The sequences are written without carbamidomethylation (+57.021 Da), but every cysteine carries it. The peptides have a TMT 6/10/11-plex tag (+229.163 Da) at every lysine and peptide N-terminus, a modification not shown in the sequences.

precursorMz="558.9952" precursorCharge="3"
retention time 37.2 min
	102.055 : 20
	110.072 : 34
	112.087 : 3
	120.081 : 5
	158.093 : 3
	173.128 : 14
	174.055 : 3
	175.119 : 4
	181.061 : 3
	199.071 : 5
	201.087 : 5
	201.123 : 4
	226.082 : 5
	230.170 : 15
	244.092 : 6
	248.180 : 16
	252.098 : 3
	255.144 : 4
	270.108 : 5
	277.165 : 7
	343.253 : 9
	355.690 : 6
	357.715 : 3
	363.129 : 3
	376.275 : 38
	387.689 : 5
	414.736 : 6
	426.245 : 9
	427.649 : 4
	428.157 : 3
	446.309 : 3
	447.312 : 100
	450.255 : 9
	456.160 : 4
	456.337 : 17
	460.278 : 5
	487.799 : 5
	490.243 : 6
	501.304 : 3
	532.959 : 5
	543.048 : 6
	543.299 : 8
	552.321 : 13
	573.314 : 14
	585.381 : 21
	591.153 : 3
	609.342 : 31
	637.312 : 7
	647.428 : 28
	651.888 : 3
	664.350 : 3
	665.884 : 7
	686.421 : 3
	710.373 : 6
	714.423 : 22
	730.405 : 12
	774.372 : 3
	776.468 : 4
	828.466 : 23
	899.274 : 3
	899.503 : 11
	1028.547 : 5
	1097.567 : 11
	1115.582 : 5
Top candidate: LLEENAESIAK (99%)
Modified residues: only the fixed ones
Explained intensity: 55%
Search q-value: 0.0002
Observed mass: 1673.964 Da
Residues the ladder does not order: none
Fragment assignments: immonium E (102.055); internal-SI-CO (173.128); internal-AE (201.087); internal-SI (201.123); internal-EN-H2O (226.082); whole tag (230.170); internal-EN (244.092); b1+ (343.253); y1+ (376.275); y2+ (447.312); b2+ (456.337); b3+ (585.381); y4+ (647.428); b4+ (714.423); y5+ (776.468); b5+ (828.466); b6+ (899.503); b7+ (1028.547); b8-H2O+ (1097.567); b8+ (1115.582)

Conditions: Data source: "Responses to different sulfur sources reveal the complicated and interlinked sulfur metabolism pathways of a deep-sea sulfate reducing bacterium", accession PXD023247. Sample from Oceanidesulfovibrio marinus. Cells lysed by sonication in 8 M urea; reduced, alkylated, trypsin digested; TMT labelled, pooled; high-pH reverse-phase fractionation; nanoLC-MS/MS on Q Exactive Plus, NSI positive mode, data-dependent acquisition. Recorded for this sample: run type: fraction series; strain: CS1; material: cells. The digest was prepared with trypsin. Fragmentation by HCD; spectra measured on Q Exactive Plus.